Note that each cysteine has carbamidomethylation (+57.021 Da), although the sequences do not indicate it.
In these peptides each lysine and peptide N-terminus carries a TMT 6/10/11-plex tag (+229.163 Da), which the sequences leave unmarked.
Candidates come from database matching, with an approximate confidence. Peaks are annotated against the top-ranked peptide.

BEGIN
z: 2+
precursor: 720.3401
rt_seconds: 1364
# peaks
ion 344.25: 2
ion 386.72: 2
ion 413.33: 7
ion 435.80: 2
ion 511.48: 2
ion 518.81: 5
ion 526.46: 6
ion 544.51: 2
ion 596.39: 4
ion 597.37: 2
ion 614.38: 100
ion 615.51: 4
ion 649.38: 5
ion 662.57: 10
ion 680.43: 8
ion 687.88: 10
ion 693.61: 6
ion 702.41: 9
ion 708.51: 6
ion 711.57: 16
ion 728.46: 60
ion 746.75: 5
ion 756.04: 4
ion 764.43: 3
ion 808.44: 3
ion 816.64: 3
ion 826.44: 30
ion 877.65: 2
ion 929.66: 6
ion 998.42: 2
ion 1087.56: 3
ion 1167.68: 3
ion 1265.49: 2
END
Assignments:
mz,ion
614.38,y5
816.64,y7
929.66,y8
344.25,b1
826.44,b5
1265.49,b9
998.42,y9-H3PO4
413.33,b2-H3PO4
526.46,b3-H3PO4
693.61,b4-H2O
728.46,b5-H3PO4
808.44,b5-H2O
1167.68,b9-H3PO4
615.51,y5 isotope
Top candidate: NS[Phospho]LSDPNIDR (prob. 98%)
Theoretical neutral mass: 1438.6656 Da | Mass error: +0.0 ppm | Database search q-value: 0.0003 | Protein: Rho GTPase-activating protein 35 (ARHGAP35, Q9NRY4) | Taxon: Homo sapiens

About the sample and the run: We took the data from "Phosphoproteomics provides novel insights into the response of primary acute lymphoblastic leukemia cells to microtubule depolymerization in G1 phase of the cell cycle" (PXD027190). Organism: Homo sapiens. RIPA lysis, FASP trypsin/LysC digestion, TMT10-plex labelling, TiO2 and Fe-NTA phosphopeptide enrichment, basic pH RP fractionation into 18 super-fractions, nanoLC C18, Orbitrap Fusion Lumos SPS-MS3. Experimental condition: strain: ALL-5 primary acute lymphoblastic leukemia cells; material: cells (G1 phase, elutriated); health: acute lymphoblastic leukemia; medium: Iscove's Modified Dulbecco's Medium with supplements; extract: phosphopeptide enriched (TiO2 and Fe-NTA). Proteins were subjected to digestion with trypsin. MS instrument: Orbitrap Fusion Lumos. Fragment masses are of low resolution, good to about 0.5 m/z.